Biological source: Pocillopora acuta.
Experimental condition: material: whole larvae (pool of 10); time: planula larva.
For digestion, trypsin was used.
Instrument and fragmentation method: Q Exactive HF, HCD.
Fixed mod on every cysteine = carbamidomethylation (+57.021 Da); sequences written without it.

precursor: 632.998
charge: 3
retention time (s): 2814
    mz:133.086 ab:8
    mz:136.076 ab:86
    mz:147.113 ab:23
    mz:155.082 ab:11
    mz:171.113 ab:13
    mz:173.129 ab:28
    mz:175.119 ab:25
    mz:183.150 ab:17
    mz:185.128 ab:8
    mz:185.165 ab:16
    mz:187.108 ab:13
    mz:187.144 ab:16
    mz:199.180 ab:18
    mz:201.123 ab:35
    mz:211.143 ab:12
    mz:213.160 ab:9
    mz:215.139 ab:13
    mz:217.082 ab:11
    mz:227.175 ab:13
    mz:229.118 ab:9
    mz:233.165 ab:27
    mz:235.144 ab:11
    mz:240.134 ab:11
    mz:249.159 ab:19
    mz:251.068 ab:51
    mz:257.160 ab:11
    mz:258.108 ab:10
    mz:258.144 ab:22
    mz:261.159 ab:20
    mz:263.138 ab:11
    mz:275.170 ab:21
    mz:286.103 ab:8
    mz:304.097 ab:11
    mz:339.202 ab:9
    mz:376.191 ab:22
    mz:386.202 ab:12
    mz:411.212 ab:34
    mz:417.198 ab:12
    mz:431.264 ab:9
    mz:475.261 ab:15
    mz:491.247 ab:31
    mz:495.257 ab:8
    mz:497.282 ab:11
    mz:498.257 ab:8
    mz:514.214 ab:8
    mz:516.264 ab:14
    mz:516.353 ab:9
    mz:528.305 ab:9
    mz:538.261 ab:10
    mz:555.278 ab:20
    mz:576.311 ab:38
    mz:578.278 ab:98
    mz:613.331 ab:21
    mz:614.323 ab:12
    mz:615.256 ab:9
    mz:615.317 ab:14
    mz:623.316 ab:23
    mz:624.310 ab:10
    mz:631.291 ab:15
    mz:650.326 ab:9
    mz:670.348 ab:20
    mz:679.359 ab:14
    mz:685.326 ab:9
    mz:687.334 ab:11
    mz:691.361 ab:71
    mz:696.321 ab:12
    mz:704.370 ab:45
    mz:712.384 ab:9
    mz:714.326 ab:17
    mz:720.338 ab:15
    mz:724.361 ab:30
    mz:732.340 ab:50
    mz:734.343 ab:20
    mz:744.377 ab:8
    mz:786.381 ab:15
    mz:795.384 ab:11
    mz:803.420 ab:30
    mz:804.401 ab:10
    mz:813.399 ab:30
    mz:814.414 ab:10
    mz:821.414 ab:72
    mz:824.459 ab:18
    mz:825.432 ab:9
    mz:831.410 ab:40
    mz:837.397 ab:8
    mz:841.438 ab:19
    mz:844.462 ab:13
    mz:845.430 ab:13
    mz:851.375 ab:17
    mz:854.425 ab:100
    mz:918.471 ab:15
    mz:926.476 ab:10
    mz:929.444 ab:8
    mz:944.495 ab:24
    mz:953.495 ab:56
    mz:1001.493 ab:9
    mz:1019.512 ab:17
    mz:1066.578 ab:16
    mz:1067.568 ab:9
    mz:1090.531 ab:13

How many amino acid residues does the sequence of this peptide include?
The peptide has 17 residues.

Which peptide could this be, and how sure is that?
VTSDLTDVIVYLSSEQK
P(correct): 99%

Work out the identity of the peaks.
136.076 is imm. Y, 147.113 is y1, 173.129 is a2, 201.123 is b2, 257.160 is y2-H2O, 258.144 is y2-NH3, 275.170 is y2, 386.202 is y3-H2O, 417.198 is int. TSDL, 491.247 is y4, 498.257 is b5-H2O, 516.264 is b5, 578.278 is y5, 691.361 is y6, 714.326 is b7-H2O, 732.340 is b7, 813.399 is b8-H2O, 831.410 is b8, 837.397 is y7-NH3, 854.425 is y7, 926.476 is b9-H2O, 944.495 is b9, 953.495 is y8, 1066.578 is y9

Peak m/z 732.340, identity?
The peak at m/z 732.340 comes from b7, that is, the first 7 residues (VTSDLTD), charge 1+.

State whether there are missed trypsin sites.
Missed sites: 0.